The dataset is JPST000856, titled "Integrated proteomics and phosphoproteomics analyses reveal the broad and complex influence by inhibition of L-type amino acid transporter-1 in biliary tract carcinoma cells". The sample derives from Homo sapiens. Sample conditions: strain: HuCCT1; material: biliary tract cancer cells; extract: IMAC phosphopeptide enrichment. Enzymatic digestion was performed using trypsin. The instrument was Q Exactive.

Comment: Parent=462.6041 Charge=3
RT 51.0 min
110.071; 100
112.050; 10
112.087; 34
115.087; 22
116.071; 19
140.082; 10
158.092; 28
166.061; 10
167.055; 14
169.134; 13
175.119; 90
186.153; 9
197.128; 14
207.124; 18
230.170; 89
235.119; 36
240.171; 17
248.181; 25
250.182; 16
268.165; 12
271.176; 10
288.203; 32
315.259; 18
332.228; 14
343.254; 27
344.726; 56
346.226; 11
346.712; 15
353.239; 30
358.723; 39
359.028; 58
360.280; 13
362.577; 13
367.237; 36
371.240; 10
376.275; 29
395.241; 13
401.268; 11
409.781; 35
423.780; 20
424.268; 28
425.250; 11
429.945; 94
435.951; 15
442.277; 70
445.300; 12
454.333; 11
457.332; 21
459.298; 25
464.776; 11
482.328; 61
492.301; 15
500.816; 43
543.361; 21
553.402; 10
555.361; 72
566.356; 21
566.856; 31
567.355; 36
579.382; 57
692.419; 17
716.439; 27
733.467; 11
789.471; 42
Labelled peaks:
- y1 +R, 175.119
- y2 +L, 288.203
- b1 +[+229.1629]-I, 343.254
- b2²⁺ +R, 250.182
- b4 +PH, 733.467
- b4²⁺, 367.237
- b5²⁺ +I, 423.780
- b6²⁺ +A, 459.298
- y1-NH3, 158.092
- y2-NH3, 271.176
- y3-H3PO4, 371.240
- y4-H3PO4, 442.277
- y5-H3PO4, 555.361
- y6-H3PO4, 692.419
- y6-H3PO4²⁺, 346.712
- y7-H3PO4, 789.471
- y7-H3PO4²⁺, 395.241
- b2-NH3, 482.328
- b3-NH3, 579.382
- b4-NH3, 716.439
- b4-NH3²⁺, 358.723
- b7-H3PO4²⁺, 500.816
- a1, 315.259
- precursor-H3PO4³⁺, 429.945
- internal-PH-CO, 207.124
- internal-PH, 235.119
- imm. H, 110.071
- imm. R-NH3, 112.087
- tag ion, 230.170
Best match: [+229.1629]-IRPHIAT[+79.9663]LR (0.99)
Molecular formula: C56[13C]4H106N18[15N]O16P
Calculated mass: 1384.7907 Da
Mass error: -0.2 ppm
Intensity explained: 63%
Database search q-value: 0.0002
Order not fixed by the main ion series: P3-H4